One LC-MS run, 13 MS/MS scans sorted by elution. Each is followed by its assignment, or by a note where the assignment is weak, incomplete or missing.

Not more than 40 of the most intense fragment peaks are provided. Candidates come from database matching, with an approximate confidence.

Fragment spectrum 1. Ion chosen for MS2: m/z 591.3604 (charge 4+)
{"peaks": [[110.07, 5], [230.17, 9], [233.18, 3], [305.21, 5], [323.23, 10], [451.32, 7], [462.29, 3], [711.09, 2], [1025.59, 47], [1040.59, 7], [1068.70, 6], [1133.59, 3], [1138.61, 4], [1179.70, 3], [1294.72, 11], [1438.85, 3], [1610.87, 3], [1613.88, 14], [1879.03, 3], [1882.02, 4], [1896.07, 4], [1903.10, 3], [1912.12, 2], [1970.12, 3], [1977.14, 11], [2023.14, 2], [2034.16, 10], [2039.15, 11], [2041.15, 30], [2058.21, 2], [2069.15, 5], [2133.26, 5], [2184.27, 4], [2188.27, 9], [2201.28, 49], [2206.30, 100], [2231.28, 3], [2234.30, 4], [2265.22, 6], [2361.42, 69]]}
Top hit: (tmtpro)-K(tmtpro)GEGAQN(deam)QGK(tmtpro)K(tmtpro)
Confidence: 60%
Identified fragments: {"1294.72": "b7", "451.32": "y1", "1068.70": "y4", "305.21": "whole tag", "462.29": "b3^2", "1179.70": "b6", "1912.12": "b10"}

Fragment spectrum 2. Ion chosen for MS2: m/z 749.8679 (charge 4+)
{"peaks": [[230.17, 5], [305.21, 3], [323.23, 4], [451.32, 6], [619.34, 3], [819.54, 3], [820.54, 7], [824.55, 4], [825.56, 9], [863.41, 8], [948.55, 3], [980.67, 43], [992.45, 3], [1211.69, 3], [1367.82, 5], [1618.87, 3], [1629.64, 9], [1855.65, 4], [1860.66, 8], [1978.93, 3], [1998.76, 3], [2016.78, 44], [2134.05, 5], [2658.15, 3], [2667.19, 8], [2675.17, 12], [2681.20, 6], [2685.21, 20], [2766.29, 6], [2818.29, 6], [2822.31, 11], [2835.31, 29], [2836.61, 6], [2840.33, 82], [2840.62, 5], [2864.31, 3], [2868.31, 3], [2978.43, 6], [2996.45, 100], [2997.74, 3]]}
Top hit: (tmtpro)-ANEEDEQEEGGDGASGDPK(tmtpro)K(tmtpro) + a sodium ion in place of a proton (+21.982 Da) (site open)
Confidence: 40%
Identified fragments: {"2996.45": "p", "2016.78": "b17", "980.67": "y3", "1629.64": "b12", "863.41": "b5", "451.32": "y1", "1367.82": "y8", "2134.05": "y15", "1618.87": "y11", "619.34": "b3", "1998.76": "b17-H2O", "305.21": "whole tag", "992.45": "b6"}

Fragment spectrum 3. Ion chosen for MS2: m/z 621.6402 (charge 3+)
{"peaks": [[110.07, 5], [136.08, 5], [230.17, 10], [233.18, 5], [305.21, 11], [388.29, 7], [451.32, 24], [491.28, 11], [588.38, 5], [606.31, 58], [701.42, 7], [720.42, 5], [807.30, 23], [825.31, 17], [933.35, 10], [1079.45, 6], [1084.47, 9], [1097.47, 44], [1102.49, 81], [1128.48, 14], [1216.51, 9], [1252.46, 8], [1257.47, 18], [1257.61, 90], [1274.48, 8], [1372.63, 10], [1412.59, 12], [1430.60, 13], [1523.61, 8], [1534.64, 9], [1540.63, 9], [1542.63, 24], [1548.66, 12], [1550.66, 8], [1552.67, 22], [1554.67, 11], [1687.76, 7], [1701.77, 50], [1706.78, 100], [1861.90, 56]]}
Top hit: (tmtpro)-ADDPTMGEGPDK(tmtpro) plus a sodium ion in place of a proton (+21.982 Da), site not determined
Confidence: 35%
Identified fragments: {"1257.61": "y9", "606.31": "b3", "451.32": "y1", "1412.59": "b11", "305.21": "whole tag", "491.28": "b2", "1372.63": "y10", "720.42": "y4"}

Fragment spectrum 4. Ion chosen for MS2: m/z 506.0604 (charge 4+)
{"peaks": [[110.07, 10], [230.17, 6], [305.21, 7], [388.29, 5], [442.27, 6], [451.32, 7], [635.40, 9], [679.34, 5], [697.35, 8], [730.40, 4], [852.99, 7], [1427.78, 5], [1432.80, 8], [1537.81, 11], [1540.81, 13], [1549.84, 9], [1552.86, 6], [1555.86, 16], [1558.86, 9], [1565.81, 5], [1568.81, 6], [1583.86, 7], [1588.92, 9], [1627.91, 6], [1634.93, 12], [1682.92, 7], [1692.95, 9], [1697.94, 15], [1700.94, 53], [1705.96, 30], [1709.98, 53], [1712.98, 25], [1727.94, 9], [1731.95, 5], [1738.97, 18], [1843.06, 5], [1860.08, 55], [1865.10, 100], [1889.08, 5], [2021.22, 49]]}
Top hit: no reliable match

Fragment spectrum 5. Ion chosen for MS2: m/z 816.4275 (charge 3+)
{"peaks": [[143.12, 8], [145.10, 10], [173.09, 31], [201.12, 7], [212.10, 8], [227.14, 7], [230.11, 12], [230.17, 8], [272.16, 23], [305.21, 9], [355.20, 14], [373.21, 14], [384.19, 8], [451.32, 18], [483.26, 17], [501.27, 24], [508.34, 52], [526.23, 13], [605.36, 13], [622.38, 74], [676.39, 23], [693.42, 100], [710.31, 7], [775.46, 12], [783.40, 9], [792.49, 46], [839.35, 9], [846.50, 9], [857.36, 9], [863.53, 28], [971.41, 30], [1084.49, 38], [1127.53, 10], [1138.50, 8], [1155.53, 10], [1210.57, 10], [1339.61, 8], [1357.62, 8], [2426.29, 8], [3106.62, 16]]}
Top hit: TAVTQPNAGADTTENLAVANGK(tmtpro)
Confidence: 99%
Identified fragments: {"693.42": "y4", "622.38": "y3", "508.34": "y2", "792.49": "y5", "173.09": "b2", "863.53": "y6", "501.27": "b5", "272.16": "b3", "676.39": "y4-NH3", "451.32": "y1", "483.26": "b5-H2O", "355.20": "b4-H2O", "373.21": "b4", "526.23": "internal PNAGAD", "605.36": "y3-NH3", "230.11": "internal TQ", "775.46": "y5-NH3", "145.10": "a2", "1210.57": "b13-H2O", "1127.53": "b12", "783.40": "b8", "305.21": "whole tag", "846.50": "y6-NH3", "212.10": "internal PN", "1339.61": "b14-H2O", "1357.62": "b14", "201.12": "internal VT"}

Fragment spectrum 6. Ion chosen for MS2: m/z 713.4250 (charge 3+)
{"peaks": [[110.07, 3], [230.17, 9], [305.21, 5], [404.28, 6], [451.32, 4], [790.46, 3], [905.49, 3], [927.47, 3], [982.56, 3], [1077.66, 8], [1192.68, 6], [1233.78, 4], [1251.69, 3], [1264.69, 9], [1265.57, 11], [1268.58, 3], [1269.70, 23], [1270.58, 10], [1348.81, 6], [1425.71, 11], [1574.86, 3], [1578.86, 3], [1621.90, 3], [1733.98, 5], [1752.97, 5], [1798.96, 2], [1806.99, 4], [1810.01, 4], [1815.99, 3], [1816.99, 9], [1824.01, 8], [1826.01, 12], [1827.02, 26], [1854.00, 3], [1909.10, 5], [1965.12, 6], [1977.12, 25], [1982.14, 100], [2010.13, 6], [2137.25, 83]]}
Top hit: (tmtpro)-VLSADDK(tmtpro)TNIK(tmtpro) + a sodium ion in place of a proton (+21.982 Da) (site open)
Confidence: 40%
Identified fragments: {"1348.81": "y6", "404.28": "b1", "305.21": "whole tag", "451.32": "y1", "790.46": "b5", "1621.90": "y9", "1574.86": "b9", "927.47": "b6"}

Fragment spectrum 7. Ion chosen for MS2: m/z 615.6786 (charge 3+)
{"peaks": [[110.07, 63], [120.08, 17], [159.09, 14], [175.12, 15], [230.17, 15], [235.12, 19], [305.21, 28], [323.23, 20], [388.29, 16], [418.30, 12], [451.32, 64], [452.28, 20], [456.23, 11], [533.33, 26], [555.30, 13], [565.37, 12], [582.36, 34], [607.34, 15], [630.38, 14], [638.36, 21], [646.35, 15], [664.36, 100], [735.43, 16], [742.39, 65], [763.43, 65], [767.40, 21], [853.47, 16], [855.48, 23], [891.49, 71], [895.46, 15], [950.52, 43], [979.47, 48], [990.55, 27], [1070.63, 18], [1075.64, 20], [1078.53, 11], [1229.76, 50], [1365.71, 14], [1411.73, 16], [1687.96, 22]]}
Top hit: (tmtpro)-NTSGVQVIC(cam)MK(tmtpro)
Confidence: 99%
Identified fragments: {"664.36": "b4", "891.49": "b6", "763.43": "b5", "742.39": "y3", "451.32": "y1", "582.36": "y2", "305.21": "whole tag", "990.55": "b7", "855.48": "y4", "735.43": "a5", "607.34": "b3", "646.35": "b4-H2O"}

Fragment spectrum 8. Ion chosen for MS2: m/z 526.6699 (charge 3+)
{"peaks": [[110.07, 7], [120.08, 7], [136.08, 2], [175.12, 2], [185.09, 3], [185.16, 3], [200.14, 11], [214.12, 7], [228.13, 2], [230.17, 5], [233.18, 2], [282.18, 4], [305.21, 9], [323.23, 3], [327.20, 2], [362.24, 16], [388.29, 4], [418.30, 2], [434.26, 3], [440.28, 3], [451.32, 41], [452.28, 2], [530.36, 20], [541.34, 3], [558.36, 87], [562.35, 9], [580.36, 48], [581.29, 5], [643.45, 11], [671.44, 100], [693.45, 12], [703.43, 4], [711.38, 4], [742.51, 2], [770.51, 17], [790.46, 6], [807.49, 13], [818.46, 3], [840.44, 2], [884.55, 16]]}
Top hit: (tmtpro)-GPVLVNIEK(tmtpro) picked at isotope +1
Confidence: 99%
Identified fragments: {"671.44": "b4", "558.36": "b3", "580.36": "y2", "451.32": "y1", "530.36": "a3", "770.51": "b5", "362.24": "b1", "884.55": "b6", "807.49": "y4", "693.45": "y3", "200.14": "internal NI-CO", "643.45": "a4", "562.35": "y2-H2O", "305.21": "whole tag", "214.12": "internal VN", "790.46": "y4-NH3", "228.13": "internal NI", "327.20": "internal LVN", "742.51": "a5"}

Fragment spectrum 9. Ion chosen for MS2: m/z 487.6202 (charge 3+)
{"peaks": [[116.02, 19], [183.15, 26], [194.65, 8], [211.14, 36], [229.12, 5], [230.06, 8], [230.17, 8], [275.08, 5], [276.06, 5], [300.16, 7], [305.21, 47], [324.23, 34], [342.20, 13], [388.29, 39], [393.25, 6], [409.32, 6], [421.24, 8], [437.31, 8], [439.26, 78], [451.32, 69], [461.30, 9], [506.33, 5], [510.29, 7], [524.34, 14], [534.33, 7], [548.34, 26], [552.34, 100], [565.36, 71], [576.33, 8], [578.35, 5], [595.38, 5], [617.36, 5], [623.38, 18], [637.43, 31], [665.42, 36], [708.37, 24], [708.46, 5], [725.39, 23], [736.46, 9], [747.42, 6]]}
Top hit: LPLLDIAC(cam)NK(tmtpro)
Confidence: 98%
Identified fragments: {"552.34": "b5", "439.26": "internal PLLD", "565.36": "y2", "451.32": "y1", "305.21": "whole tag", "211.14": "b2", "665.42": "b6", "324.23": "b3", "637.43": "a6", "548.34": "y2-NH3", "183.15": "a2", "708.37": "y3-NH3", "725.39": "y3", "623.38": "internal PLLDIA", "524.34": "a5", "342.20": "internal LLD", "736.46": "b7", "437.31": "b4", "534.33": "b5-H2O", "300.16": "internal DIA", "409.32": "a4", "275.08": "internal C(cam)N", "229.12": "internal LD", "708.46": "a7"}

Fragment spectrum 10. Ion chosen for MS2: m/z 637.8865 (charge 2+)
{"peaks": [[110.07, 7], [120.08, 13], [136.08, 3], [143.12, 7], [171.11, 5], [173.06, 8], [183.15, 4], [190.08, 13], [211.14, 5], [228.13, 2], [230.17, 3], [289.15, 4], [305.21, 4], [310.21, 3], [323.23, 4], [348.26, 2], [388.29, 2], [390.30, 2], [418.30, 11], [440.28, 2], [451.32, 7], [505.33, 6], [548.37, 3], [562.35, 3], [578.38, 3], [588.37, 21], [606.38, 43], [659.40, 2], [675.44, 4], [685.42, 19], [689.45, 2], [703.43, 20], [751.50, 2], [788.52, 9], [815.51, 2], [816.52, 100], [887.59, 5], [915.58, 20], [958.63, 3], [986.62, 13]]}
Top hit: (tmtpro)-LSTPLVAVGN
Confidence: 99%
Identified fragments: {"816.52": "b5", "606.38": "b3", "588.37": "b3-H2O", "703.43": "b4", "915.58": "b6", "685.42": "b4-H2O", "986.62": "b7", "190.08": "y2", "418.30": "b1", "788.52": "a5", "173.06": "y2-NH3", "143.12": "internal VA-CO", "505.33": "b2", "171.11": "internal VA", "887.59": "a6", "211.14": "internal PL", "305.21": "whole tag", "675.44": "a4", "183.15": "internal PL-CO", "289.15": "y3", "958.63": "a7", "578.38": "a3", "310.21": "internal PLV", "390.30": "a1", "228.13": "internal AVG"}

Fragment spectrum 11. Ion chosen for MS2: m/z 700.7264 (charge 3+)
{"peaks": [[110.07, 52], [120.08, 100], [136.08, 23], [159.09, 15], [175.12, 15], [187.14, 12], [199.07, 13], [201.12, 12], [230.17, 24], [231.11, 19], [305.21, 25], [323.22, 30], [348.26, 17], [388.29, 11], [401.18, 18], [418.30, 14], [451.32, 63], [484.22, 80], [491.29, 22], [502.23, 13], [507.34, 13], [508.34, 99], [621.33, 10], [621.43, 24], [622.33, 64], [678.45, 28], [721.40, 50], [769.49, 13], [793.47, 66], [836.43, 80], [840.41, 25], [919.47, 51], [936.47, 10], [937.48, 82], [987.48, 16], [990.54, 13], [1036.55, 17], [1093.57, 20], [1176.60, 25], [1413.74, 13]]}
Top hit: (tmtpro)-WMVDTVGTLN(deam)GLGK(tmtpro)
Confidence: 99%
Identified fragments: {"508.34": "y2", "937.48": "b5", "836.43": "b4", "793.47": "y5", "622.33": "b2", "451.32": "y1", "919.47": "b5-H2O", "721.40": "b3", "678.45": "y4", "305.21": "whole tag", "1176.60": "b8-H2O", "621.43": "y3", "491.29": "b1", "1093.57": "b7", "1036.55": "b6", "159.09": "W immonium", "201.12": "internal TV"}

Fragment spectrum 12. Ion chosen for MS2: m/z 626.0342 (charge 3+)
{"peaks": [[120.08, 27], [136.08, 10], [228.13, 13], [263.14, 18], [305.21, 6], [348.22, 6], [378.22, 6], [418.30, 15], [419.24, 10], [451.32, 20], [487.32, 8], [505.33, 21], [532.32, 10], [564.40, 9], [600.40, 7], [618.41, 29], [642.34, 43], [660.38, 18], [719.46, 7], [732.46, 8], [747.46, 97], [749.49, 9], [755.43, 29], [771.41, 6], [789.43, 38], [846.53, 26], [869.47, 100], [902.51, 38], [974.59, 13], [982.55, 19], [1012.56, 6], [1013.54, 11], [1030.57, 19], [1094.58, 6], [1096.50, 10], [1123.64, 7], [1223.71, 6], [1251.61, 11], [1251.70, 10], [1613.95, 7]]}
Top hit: (tmtpro)-ISLEVQLEQLRPF
Confidence: 99%
Identified fragments: {"747.46": "b4", "789.43": "y6", "902.51": "y7", "618.41": "b3", "120.08": "F immonium", "846.53": "b5", "505.33": "b2", "1030.57": "y8", "660.38": "y5", "263.14": "y2", "418.30": "b1", "974.59": "b6", "228.13": "internal VQ", "1013.54": "y8-NH3", "419.24": "y3", "532.32": "y4", "487.32": "b2-H2O", "719.46": "a4", "600.40": "b3-H2O", "1613.95": "b11", "1012.56": "y8-H2O", "305.21": "whole tag", "771.41": "y6-H2O"}

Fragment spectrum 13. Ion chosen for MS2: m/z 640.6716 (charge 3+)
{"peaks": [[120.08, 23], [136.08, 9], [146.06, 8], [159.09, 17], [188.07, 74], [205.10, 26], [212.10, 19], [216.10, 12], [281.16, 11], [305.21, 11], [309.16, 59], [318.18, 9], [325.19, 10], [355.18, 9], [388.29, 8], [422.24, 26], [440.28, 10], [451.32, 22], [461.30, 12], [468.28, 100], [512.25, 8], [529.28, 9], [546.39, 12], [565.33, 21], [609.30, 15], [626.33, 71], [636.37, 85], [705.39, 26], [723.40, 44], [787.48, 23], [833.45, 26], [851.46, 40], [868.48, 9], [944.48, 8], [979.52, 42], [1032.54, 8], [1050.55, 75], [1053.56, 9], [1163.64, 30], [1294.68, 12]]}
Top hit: (tmtpro)-YPASQQALMPPNLW
Confidence: 99%
Identified fragments: {"468.28": "b1", "636.37": "b3", "1050.55": "b7", "626.33": "y5", "309.16": "internal PPN", "723.40": "b4", "979.52": "b6", "851.46": "b5", "1163.64": "b8", "422.24": "internal PPNL", "705.39": "b4-H2O", "833.45": "b5-H2O", "205.10": "y1", "565.33": "b2", "212.10": "internal PN", "159.09": "W immonium", "609.30": "y5-NH3", "1294.68": "b9", "216.10": "internal SQ", "305.21": "whole tag", "440.28": "a1", "325.19": "internal PNL", "136.08": "Y immonium", "318.18": "y2", "529.28": "y4", "512.25": "y4-NH3", "1032.54": "b7-H2O"}

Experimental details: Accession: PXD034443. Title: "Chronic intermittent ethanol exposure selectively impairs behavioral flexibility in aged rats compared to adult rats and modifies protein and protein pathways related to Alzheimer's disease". Source organism: Rattus norvegicus. The sample: material: hippocampus; time: young adult (8 weeks old at start); tmt mix: ethanol gavage and water gavage rats; fraction: 10. Digestion enzyme: trypsin. The instrument was Q Exactive HF.